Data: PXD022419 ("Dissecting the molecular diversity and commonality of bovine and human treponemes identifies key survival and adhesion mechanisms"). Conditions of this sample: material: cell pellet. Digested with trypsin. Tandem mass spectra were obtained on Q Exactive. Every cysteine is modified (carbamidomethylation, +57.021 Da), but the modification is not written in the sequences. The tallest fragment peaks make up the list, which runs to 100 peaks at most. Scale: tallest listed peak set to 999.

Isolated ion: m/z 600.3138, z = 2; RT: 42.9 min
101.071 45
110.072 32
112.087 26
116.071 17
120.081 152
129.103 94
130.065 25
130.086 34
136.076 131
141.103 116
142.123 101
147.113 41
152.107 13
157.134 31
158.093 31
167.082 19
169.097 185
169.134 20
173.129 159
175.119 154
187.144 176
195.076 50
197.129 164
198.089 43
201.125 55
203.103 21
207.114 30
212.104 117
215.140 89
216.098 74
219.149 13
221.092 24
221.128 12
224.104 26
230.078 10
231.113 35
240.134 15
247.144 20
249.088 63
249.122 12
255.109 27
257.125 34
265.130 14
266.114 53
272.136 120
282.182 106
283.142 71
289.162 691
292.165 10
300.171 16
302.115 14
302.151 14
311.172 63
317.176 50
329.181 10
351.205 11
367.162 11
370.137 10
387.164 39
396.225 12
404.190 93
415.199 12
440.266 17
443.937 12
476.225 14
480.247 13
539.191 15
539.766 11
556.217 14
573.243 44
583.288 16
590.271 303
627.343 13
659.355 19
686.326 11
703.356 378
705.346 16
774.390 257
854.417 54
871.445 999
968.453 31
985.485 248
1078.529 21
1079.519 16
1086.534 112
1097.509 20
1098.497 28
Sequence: ITNPALWDNR
Match probability: 0.99
Chemical formula: C53H82N16O16 | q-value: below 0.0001 | From protein: Dentilisin complex subunit PrcA (HMPREF9195_01548, A0AA87NR84) | Neutral mass: 1198.613 Da
What each peak is:
imm(R-NH3)	112.087
PA-CO internal	141.103
y1-NH3+	158.093
PA internal	169.097
y1+	175.119
a2+	187.144
b2-H2O+	197.129
TN-H2O internal	198.089
NP internal	212.104
b2+	215.140
TN internal	216.098
DN internal	230.078
y2-NH3+	272.136
PAL internal	282.182
NPA internal	283.142
y2+	289.162
LW internal	300.171
WD internal	302.115
b3-H2O+	311.172
b3+	329.181
y3-NH3+	387.164
NPAL internal	396.225
y3+	404.190
LWD internal	415.199
b5-NH3+	480.247
y4-NH3+	573.243
PALWD internal	583.288
y4+	590.271
y5-NH3+	686.326
y5+	703.356
y6+	774.390
y7-NH3+	854.417
y7+	871.445
y8-NH3+	968.453
y8+	985.485
y9+	1086.534